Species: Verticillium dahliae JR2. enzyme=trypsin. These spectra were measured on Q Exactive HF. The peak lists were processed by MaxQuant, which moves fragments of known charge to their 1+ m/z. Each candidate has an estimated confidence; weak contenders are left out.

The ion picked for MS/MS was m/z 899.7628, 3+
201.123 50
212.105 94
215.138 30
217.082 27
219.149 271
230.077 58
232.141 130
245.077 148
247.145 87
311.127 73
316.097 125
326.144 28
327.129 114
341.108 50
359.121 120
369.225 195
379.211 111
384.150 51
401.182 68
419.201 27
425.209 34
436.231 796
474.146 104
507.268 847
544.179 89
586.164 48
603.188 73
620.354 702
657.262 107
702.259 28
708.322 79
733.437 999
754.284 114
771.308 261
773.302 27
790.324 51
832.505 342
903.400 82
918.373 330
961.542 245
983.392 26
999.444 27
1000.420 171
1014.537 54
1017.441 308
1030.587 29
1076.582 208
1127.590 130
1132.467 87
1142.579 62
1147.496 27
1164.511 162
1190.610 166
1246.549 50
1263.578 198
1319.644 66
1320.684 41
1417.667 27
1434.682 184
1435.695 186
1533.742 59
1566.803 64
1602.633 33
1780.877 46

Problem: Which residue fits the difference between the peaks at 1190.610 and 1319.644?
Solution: The difference is 129.034, which corresponds to glutamate (E), residue mass 129.043.

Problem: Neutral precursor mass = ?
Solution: Neutral mass = 3 × (m/z − 1.00728) = 2696.267 Da.

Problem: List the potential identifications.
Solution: FVPNDGC(+57.02)LNFVDENDEVLLAGFGR
Reliability: high, 99%

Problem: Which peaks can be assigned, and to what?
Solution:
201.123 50 ?
212.105 94 int. PN
215.138 30 ?
217.082 27 int. DE-CO
219.149 271 a2
230.077 58 int. ND
232.141 130 y2
245.077 148 int. DE
247.145 87 b2
311.127 73 ?
316.097 125 ?
326.144 28 ?
327.129 114 int. PND
341.108 50 int. DEN-H2O
359.121 120 int. DEN
369.225 195 ?
379.211 111 y3
384.150 51 int. PNDG
401.182 68 ?
419.201 27 y4-NH3
425.209 34 ?
436.231 796 y4
474.146 104 int. DEND
507.268 847 y5
544.179 89 int. PNDGC(+57.02)
586.164 48 ?
603.188 73 ?
620.354 702 y6
657.262 107 ?
702.259 28 ?
708.322 79 ?
733.437 999 y7
754.284 114 ?
771.308 261 ?
773.302 27 b7-NH3
790.324 51 b7
832.505 342 y8
903.400 82 b8
918.373 330 ?
961.542 245 y9
983.392 26 ?
999.444 27 b9-H2O
1000.420 171 b9-NH3
1014.537 54 ?
1017.441 308 b9
1030.587 29 ?
1076.582 208 y10
1127.590 130 ?
1132.467 87 ?
1142.579 62 ?
1147.496 27 b10-NH3
1164.511 162 b10
1190.610 166 y11
1246.549 50 b11-NH3
1263.578 198 b11
1319.644 66 y12
1320.684 41 ?
1417.667 27 y13-NH3
1434.682 184 y13
1435.695 186 y13 M+1
1533.742 59 y14
1566.803 64 ?
1602.633 33 ?
1780.877 46 ?